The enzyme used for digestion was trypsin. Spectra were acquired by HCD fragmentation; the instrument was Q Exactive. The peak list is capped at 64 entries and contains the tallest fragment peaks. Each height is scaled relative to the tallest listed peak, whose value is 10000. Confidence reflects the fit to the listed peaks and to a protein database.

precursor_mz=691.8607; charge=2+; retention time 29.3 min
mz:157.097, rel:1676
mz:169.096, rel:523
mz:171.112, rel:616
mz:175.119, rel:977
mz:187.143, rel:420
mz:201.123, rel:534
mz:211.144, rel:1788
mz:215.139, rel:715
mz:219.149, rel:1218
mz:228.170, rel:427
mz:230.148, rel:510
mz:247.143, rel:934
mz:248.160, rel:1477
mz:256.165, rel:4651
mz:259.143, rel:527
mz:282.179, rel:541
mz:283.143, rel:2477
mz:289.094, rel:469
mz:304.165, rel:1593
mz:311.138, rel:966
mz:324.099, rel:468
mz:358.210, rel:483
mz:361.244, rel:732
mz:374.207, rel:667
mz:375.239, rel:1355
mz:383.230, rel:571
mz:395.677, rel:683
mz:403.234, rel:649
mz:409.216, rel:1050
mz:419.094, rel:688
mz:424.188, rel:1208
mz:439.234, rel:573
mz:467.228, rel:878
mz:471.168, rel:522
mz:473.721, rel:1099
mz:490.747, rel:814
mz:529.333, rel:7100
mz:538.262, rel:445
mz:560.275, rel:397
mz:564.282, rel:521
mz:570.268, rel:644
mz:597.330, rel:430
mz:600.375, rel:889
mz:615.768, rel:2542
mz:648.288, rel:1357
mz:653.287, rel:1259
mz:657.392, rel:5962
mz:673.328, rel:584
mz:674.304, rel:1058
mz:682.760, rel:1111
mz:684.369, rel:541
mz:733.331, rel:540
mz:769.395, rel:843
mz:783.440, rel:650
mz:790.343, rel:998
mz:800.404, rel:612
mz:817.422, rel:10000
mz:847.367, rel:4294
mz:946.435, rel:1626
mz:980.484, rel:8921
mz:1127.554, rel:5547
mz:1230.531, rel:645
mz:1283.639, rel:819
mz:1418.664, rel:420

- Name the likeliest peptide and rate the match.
  VGVFYC[Carbamidomethyl]GAPALTK
P(correct): 99%

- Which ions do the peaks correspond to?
  817.422 (y8), 980.484 (y9), 529.333 (y5), 657.392 (y7), 1127.554 (y10), 256.165 (b3), 283.143 (internal FY-CO), 157.097 (b2), 304.165 (internal GVF), 248.160 (y2), 375.239 (a4), 219.149 (internal VF-CO), 409.216 (y8(2+)), 311.138 (internal FY), 247.143 (internal VF), 600.375 (y6), 467.228 (internal GVFY), 1283.639 (y12), 490.747 (y9(2+)), 361.244 (y3), 215.139 (internal LT), 403.234 (b4), 800.404 (y8-NH3), 383.230 (internal PALT), 282.179 (internal PAL), 169.096 (internal AP), 471.168 (internal FYC[Carbamidomethyl]), 564.282 (y10(2+)), 230.148 (y2-H2O), 289.094 (internal C[Carbamidomethyl]GA), 324.099 (internal YC[Carbamidomethyl]), 228.170 (a3), 187.143 (internal LT-CO)